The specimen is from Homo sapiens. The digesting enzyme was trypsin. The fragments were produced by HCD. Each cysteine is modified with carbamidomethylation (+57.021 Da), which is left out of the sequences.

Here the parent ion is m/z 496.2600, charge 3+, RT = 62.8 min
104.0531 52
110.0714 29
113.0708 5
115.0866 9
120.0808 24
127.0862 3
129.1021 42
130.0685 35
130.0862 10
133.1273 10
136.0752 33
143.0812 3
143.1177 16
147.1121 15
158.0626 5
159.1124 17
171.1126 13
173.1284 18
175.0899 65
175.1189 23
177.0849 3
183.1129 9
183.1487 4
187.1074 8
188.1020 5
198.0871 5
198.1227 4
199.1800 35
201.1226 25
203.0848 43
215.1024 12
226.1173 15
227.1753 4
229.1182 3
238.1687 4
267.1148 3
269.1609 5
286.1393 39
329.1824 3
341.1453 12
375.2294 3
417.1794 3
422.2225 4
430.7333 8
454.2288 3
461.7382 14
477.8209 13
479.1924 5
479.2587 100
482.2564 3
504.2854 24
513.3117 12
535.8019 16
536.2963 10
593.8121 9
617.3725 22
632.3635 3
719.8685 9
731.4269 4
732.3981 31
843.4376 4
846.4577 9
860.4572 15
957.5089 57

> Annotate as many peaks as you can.
104.0531 [immonium M]; 143.1177 [int. AV-CO]; 171.1126 [int. AV]; 173.1284 [int. IS-CO]; 175.0899 [a2]; 175.1189 [y1]; 183.1129 [int. IS-H2O]; 187.1074 [int. VD-CO]; 198.1227 [int. PQ-CO]; 201.1226 [int. IS]; 203.0848 [b2]; 215.1024 [int. VD]; 226.1173 [int. PQ]; 229.1182 [int. DL]; 286.1393 [int. AVD]; 341.1453 [int. PQD]; 417.1794 [b4]; 422.2225 [y7-NH3^2+]; 430.7333 [y7^2+]; 454.2288 [int. DLPQ]; 479.2587 [y8^2+]; 504.2854 [y4]; 535.8019 [y9^2+]; 617.3725 [y5]; 732.3981 [y6]; 843.4376 [y7-NH3]; 860.4572 [y7]; 957.5089 [y8]

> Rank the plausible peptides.
MAVDLPQDISNKR
Est. probability: 99%

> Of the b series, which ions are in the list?
b2 and b4.

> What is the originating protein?
G patch domain-containing protein 2 (GPATCH2, Q9NW75), residues 167 to 179.